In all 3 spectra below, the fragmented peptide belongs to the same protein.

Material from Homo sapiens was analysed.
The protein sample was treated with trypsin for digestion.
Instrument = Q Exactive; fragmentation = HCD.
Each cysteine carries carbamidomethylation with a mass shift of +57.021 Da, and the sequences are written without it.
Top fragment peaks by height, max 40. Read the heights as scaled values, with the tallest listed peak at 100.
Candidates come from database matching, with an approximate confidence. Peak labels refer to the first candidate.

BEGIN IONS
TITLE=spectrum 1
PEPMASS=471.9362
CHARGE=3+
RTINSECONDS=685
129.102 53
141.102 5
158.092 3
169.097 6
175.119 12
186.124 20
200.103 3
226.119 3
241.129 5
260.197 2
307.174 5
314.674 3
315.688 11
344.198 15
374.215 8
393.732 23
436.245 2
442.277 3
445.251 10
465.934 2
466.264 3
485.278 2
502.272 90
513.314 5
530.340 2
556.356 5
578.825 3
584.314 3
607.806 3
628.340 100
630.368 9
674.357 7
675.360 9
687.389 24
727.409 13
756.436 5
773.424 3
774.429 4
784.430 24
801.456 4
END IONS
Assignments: [(175.12, "y1+ +R"), (374.22, "y3+ +AQ"), (445.25, "y4+ +A"), (502.27, "y5+ +G"), (630.37, "y6+ +K"), (315.69, "y6++"), (687.39, "y7+ +G"), (344.20, "y7++"), (393.73, "y8++ +V"), (578.83, "y12++"), (186.12, "b3++ +TRL"), (442.28, "b4+ +A"), (513.31, "b5+ +A"), (628.34, "b6+ +D"), (314.67, "b6++"), (727.41, "b7+ +V"), (784.43, "b8+ +G"), (485.28, "b10++ +KG"), (158.09, "y1-NH3+"), (307.17, "y6-NH3++"), (241.13, "b2-NH3+"), (756.44, "a8+"), (465.93, "precursor-H2O+++"), (466.26, "precursor-NH3+++"), (200.10, "internal AQ")]
Likeliest peptide: TRLAADVGKGAAQR
Estimated confidence: 99%

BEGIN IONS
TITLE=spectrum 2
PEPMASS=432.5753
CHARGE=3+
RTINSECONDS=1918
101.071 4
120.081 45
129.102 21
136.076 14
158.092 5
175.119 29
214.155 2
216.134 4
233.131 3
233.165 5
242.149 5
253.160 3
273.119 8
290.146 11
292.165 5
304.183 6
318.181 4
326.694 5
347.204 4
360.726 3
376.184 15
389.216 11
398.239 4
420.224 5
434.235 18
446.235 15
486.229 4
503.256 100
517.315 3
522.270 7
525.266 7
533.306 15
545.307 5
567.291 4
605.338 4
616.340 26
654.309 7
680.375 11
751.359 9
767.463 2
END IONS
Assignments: [(175.12, "y1+ +R"), (290.15, "y2+ +D"), (389.22, "y3+ +V"), (446.24, "y4+ +G"), (503.26, "y5+ +G"), (616.34, "y6+ +L"), (292.17, "b2+ +YK"), (420.22, "b3+ +Q"), (533.31, "b4+ +L"), (680.38, "b5+ +F"), (158.09, "y1-NH3+"), (273.12, "y2-NH3+"), (486.23, "y5-NH3+"), (214.16, "internal QL-CO"), (242.15, "internal QL"), (318.18, "internal FLG"), (517.32, "internal KQLF"), (101.07, "immonium Q"), (120.08, "immonium F"), (136.08, "immonium Y")]
Likeliest peptide: YKQLFLGGVDR
Estimated confidence: 99%

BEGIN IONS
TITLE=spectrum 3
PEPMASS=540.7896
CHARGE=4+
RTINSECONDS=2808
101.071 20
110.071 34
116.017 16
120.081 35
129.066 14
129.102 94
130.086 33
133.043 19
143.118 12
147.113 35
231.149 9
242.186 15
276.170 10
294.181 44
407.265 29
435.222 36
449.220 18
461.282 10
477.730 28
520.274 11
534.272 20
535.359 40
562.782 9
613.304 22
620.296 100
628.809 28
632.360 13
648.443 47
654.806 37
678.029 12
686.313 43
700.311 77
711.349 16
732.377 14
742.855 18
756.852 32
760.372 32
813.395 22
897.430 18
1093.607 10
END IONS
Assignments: [(147.11, "y1+ +K"), (294.18, "y2+ +F"), (407.27, "y3+ +I"), (535.36, "y4+ +K"), (648.44, "y5+ +I"), (461.28, "y7++ +CI"), (1093.61, "y9+ +GD"), (632.36, "y11++ +GL"), (678.03, "y17+++"), (129.07, "b2+ +GA"), (613.30, "b6+"), (760.37, "b7+ +F"), (897.43, "b8+ +H"), (449.22, "b8++"), (477.73, "b9++ +G"), (534.27, "b10++ +L"), (562.78, "b11++ +G"), (620.30, "b12++ +D"), (700.31, "b13++ +C"), (756.85, "b14++ +I"), (813.40, "b15++ +I"), (129.10, "y1-H2O+"), (130.09, "y1-NH3+"), (276.17, "y2-H2O+"), (101.07, "a2+"), (732.38, "a7+"), (242.19, "internal IK"), (110.07, "immonium H"), (120.08, "immonium F"), (133.04, "immonium C(cam)")]
Likeliest peptide: GAAQREFHGLGDCIIKIFK
Estimated confidence: 99%

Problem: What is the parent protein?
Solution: ADP/ATP translocase 1 (SLC25A4, P12235).

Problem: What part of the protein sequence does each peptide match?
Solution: YKQLFLGGVDR (95-105), TRLAADVGKGAAQR (139-152), GAAQREFHGLGDCIIKIFK (148-166).

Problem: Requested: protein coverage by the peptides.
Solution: The sequence coverage is 39 of 298 residues, equal to 13%.